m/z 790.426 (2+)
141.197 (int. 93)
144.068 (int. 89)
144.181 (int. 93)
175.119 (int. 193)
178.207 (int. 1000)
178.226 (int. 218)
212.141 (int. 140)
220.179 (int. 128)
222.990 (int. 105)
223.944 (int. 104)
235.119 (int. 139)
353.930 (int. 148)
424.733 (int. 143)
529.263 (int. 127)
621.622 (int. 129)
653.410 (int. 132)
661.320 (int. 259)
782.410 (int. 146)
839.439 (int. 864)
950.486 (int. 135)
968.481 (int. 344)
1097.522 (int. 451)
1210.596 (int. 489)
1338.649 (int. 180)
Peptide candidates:
  KLQLEEPHTETVR (99%)
Formula: C68H114N20O23; Calculated monoisotopic mass: 1578.8366 Da; Share of listed intensity explained: 47%; Bonds covered: 5 of 12; Order not fixed by the main ion series: K1-Q3, P7-V12
Identified fragments:
141.197 (int. 93) [none]
144.068 (int. 89) [none]
144.181 (int. 93) [none]
175.119 (int. 193) [y1]
178.207 (int. 1000) [none]
178.226 (int. 218) [none]
212.141 (int. 140) [none]
220.179 (int. 128) [none]
222.990 (int. 105) [none]
223.944 (int. 104) [none]
235.119 (int. 139) [PH internal]
353.930 (int. 148) [none]
424.733 (int. 143) [none]
529.263 (int. 127) [none]
621.622 (int. 129) [none]
653.410 (int. 132) [none]
661.320 (int. 259) [y11-17(2+)]
782.410 (int. 146) [none]
839.439 (int. 864) [y7]
950.486 (int. 135) [none]
968.481 (int. 344) [y8]
1097.522 (int. 451) [y9]
1210.596 (int. 489) [y10]
1338.649 (int. 180) [none]

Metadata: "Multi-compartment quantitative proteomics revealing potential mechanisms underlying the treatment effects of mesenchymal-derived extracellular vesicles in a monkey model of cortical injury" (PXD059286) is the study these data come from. Organism(s): Macaca mulatta. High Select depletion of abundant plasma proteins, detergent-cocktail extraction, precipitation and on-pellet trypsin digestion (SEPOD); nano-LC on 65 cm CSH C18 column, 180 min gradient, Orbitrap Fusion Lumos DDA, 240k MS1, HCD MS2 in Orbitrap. Sample details: material: depleted plasma; health: cortical injury of primary motor cortex; time: 14 days after injury (before second infusion). Proteolytic enzyme: trypsin. How were the spectra acquired? On Orbitrap Fusion Lumos, using HCD.